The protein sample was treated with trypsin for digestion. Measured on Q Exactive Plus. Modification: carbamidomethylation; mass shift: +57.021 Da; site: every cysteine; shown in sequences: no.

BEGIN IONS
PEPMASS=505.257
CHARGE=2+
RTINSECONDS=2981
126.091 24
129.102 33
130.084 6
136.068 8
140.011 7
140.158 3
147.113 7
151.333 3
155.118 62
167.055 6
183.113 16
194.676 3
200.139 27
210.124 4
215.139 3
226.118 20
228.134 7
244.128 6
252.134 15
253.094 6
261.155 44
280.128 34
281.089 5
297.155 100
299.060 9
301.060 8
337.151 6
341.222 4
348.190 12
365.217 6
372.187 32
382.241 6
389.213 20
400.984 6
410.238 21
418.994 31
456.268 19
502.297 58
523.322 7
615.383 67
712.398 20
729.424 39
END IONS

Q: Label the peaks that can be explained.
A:
y1+	147.113
y2+	261.155
y3+	389.213
y4+	502.297
y5+	615.383
y6+	729.424
y6++	365.217
b2+	281.089
y1-H2O+	129.102
y2-NH3+	244.128
y3-NH3+	372.187
y6-NH3+	712.398
b2-H3PO4+	183.113
b3-H3PO4+	297.155
b4-H3PO4+	410.238
b5-H3PO4+	523.322
a1+	140.011
a2+	253.094
parent-H3PO4++	456.268
internal LN-CO	200.139
internal LN	228.134

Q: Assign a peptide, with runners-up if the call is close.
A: S(+79.97)LNLLQNK, very high

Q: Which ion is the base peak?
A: The ion b3-H3PO4+ gives the peak at m/z 297.155; it corresponds to the first 3 residues (SLN), charge 1+ after loss of phosphoric acid.

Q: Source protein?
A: Receptor-interacting serine/threonine-protein kinase 2 (RIPK2, O43353), residues 531 to 538.